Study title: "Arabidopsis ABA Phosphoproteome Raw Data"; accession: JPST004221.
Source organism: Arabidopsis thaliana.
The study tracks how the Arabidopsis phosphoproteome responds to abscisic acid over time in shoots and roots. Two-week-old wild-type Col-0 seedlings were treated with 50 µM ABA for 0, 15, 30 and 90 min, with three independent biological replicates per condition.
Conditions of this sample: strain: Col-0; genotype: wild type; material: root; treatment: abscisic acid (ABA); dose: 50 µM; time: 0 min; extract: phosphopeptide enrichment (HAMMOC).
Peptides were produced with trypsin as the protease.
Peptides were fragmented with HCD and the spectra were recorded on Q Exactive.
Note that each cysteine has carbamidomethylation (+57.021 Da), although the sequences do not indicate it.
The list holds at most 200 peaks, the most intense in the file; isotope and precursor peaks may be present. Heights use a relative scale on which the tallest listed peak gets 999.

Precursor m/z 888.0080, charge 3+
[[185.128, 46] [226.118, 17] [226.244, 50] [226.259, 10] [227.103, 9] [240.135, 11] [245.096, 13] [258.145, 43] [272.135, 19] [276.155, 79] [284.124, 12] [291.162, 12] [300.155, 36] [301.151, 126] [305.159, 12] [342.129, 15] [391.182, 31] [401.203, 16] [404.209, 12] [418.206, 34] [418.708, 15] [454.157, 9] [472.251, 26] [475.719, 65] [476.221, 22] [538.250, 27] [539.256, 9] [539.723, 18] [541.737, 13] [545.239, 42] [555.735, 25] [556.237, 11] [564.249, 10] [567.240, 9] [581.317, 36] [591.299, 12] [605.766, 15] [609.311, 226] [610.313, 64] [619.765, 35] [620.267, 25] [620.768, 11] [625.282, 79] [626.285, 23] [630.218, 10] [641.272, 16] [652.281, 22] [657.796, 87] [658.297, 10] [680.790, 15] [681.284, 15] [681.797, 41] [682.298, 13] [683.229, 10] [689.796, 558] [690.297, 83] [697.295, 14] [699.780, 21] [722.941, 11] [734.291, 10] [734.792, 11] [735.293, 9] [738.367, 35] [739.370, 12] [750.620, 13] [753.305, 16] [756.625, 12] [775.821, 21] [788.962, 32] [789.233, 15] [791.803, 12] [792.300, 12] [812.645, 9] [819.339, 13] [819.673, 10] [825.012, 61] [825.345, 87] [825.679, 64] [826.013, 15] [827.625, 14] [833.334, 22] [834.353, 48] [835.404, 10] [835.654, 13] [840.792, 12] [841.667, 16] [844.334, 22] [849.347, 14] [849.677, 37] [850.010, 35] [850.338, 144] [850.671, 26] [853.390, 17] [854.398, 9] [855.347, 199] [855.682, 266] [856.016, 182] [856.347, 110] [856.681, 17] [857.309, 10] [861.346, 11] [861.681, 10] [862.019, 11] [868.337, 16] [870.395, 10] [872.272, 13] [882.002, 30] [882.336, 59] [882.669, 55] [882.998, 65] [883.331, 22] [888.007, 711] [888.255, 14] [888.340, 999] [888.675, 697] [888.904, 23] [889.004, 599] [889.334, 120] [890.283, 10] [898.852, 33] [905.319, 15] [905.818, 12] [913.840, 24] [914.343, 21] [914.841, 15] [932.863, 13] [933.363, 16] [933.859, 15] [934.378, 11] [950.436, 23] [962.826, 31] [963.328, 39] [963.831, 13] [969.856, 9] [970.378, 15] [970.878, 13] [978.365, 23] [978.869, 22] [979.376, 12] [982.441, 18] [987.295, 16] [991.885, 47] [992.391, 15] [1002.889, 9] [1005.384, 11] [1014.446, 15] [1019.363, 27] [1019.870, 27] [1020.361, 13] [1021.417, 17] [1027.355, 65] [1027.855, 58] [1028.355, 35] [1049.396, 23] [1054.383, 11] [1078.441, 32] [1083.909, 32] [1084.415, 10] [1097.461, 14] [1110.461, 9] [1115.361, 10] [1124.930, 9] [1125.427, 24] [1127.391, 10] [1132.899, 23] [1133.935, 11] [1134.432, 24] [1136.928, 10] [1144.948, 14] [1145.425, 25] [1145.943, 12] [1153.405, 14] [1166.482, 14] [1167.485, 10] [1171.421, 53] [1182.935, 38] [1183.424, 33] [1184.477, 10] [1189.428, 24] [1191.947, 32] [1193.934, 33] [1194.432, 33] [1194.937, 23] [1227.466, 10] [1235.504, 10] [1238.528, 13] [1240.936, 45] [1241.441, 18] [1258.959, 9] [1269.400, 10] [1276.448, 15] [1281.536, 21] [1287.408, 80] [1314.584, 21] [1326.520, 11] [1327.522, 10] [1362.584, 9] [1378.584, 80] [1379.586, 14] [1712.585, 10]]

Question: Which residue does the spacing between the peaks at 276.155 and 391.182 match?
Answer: The separation is 115.027, consistent with aspartate (D) at residue mass 115.027.

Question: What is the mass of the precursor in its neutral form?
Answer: Take the m/z, subtract 1.00728, multiply what remains by 3, and you get 2661.002 Da.

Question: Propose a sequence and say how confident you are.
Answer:
* RDLSHPEDCQCS(+79.97)DEDISFDEK 0.99

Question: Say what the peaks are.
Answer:
precursor+++ iso1 888.340
precursor+++ 888.007
precursor+++ iso2 888.675
precursor+++ iso3 889.004
precursor-H3PO4+++ iso1 855.682
b5 609.311
precursor-H3PO4+++ 855.347
precursor-H3PO4+++ iso2 856.016
precursor-H3PO4+++ iso3 856.347
y2 276.155
y5 625.282
precursor-NH3+++ iso2 882.998
b8++ 475.719
y16++ 1027.355
b5 iso1 610.313
precursor-NH3+++ 882.336
y16++ iso1 1027.855
precursor-NH3+++ iso1 882.669
y2-H2O 258.145
b15++ iso1 963.328
a5 581.317
y16++ iso2 1028.355
y6 738.367
b10++ 619.765
b7++ 418.206
b19++ 1193.934
b19++ iso1 1194.432
y3 391.182
b15++ 962.826
precursor-H2O+++ 882.002
b16++ 1019.363
y4 538.250
b16++ iso1 1019.870
b4 472.251
b10++ iso1 620.267
b9++ 555.735
b15-H3PO4++ 913.840
y5 iso1 626.285
b8 950.436
y16-H3PO4++ 978.365
b19++ iso2 1194.937
precursor-NH3+++ iso3 883.331
y16-H3PO4++ iso1 978.869
b8++ iso1 476.221
b15-H3PO4++ iso1 914.343
b11++ 699.780
b2 272.135
y8 982.441
y7 853.390
b14++ 905.319
PED internal 342.129
b16-H3PO4++ 970.378
b7++ iso1 418.708
b15-H3PO4++ iso2 914.841
y9 1097.461
b19-H3PO4++ 1144.948
y10-H3PO4 1166.482
b16-H3PO4++ iso1 970.878
b10 1238.528
b15++ iso2 963.831
y16-H3PO4++ iso2 979.376
b5++ 305.159
b13-H3PO4++ iso1 792.300
y6 iso1 739.370
b5-H2O 591.299
b14++ iso1 905.818
b13++ 840.792
b13-H3PO4++ 791.803
y11-H3PO4 1326.520
b12-H3PO4++ iso1 734.792
b9++ iso1 556.237
b10++ iso2 620.768
b12-H3PO4++ 734.291
y13 1712.585
PEDCQ internal 630.218
y10-H3PO4 iso1 1167.485
b7 835.404
y11-H3PO4 iso1 1327.522
b9 1110.461
y7 iso1 854.398
b12-H3PO4++ iso2 735.293
y4 iso1 539.256

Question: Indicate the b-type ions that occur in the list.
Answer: b2, b4, b5, b7, b8, b9, b10, b11, b13, b14, b15, b16 and b19.